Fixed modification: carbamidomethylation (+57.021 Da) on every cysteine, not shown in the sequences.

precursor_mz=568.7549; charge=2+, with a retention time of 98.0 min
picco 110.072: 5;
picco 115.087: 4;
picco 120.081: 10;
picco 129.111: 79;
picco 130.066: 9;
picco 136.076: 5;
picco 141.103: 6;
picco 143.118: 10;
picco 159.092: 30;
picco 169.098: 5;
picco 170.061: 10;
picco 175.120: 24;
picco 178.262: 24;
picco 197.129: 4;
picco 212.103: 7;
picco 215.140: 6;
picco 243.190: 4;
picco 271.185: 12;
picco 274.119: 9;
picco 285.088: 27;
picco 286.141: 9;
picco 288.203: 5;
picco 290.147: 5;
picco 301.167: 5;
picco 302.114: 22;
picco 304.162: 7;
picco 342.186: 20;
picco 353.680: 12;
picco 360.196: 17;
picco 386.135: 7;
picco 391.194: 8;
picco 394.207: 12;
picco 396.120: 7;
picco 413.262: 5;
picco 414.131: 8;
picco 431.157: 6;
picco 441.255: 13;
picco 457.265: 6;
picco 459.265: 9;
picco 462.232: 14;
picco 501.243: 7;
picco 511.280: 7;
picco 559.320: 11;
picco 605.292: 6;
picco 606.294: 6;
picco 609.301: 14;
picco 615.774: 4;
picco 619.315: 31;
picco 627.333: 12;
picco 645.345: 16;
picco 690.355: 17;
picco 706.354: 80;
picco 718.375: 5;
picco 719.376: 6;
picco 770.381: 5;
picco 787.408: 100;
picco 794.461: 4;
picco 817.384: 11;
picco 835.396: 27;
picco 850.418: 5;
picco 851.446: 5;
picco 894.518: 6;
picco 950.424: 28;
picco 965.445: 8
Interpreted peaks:
120.081,imm. F
159.092,imm. W
175.120,y1
274.119,a2
290.147,y2
302.114,b2
353.680,y6(2+)
391.194,y3
431.157,b3
462.232,y4
609.301,y5
706.354,y6
817.384,y7-H2O
835.396,y7
950.424,y8
Shortlist:
1. WDEPFATDR [99%]
PTMs: none | Chemical formula: C51H69N13O17 | Monoisotopic mass: 1135.4934 Da | Share of listed intensity explained: 33% | Backbone bonds with an ion: 8 of 8 | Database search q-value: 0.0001 | Source protein: Hypothetical conserved protein (RHE_PE00086, Q2K079) | Measured neutral mass: 1135.495 Da | Residues whose order the peaks leave open: none

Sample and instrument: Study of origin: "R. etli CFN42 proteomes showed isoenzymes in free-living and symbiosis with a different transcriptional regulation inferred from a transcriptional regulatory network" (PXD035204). This sample is of Rhizobium etli CFN 42 origin. The sample: strain: CFN42; material: free-living cells; setting: free-living culture; time: 6 h growth; medium: minimal medium with ammonium chloride and succinate. The enzyme used for digestion was trypsin. Instrument and fragmentation method: LTQ, HCD.